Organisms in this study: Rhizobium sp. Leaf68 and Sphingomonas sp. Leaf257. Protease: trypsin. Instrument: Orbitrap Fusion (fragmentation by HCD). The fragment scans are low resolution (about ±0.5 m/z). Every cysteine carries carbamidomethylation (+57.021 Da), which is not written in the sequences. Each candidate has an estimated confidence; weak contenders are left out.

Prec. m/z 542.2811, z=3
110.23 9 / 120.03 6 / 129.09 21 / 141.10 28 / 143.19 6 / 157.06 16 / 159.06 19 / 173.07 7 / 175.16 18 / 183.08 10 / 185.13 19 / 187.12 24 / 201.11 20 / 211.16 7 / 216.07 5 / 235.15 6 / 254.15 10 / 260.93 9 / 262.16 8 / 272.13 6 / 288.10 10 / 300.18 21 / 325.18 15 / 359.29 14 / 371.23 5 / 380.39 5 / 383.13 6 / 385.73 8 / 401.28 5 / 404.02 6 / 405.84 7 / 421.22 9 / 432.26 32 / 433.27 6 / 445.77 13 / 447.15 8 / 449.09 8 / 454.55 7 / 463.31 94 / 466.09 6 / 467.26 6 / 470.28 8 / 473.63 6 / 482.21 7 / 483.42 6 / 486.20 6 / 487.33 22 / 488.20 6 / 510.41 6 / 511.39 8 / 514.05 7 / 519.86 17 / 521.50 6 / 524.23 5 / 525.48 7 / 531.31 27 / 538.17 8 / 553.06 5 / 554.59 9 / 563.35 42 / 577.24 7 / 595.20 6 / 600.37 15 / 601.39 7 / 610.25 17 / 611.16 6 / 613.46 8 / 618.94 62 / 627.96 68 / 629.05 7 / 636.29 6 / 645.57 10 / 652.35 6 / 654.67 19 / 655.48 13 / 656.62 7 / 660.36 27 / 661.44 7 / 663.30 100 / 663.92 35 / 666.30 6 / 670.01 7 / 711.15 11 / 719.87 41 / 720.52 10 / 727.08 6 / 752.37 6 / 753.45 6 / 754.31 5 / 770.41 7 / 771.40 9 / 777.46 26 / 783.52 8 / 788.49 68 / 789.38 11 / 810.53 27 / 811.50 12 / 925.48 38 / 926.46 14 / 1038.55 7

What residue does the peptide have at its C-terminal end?
Arginine (R)

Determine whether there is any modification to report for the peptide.
None to report.

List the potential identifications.
1. ADLAESLHQEVGLSR: 0.99

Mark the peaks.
{"663.30": "y12++", "463.31": "y8++", "788.49": "y7+", "627.96": "y11++", "618.94": "y11-H2O++", "563.35": "y10++", "719.87": "y13++", "925.48": "y8+", "432.26": "y4+", "660.36": "y6+", "531.31": "y5+", "777.46": "y14++", "187.12": "b2+", "300.18": "b3+", "159.06": "a2+", "175.16": "y1+", "519.86": "y9++", "926.46": "y8+ 13C", "789.38": "y7+ 13C", "771.40": "y7-NH3+", "110.23": "immonium H", "385.73": "y7-H2O++", "1038.55": "y9+", "482.21": "b5-H2O+", "661.44": "y6+ 13C", "770.41": "y7-H2O+", "433.27": "y4+ 13C", "272.13": "a3+", "371.23": "b4+"}

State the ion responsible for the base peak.
The peak at m/z 663.30 is y12++: the last 12 residues (AESLHQEVGLSR), charge 2+.

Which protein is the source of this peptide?
Integration host factor subunit alpha (ihfA, A0A147I0P3, Sphingomonas sanguinis), residues 10 to 24.

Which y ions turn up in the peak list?
y1, y4, y5, y6, y7, y8, y9, y10, y11, y12, y13 and y14.

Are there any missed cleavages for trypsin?
Missed cleavages: none.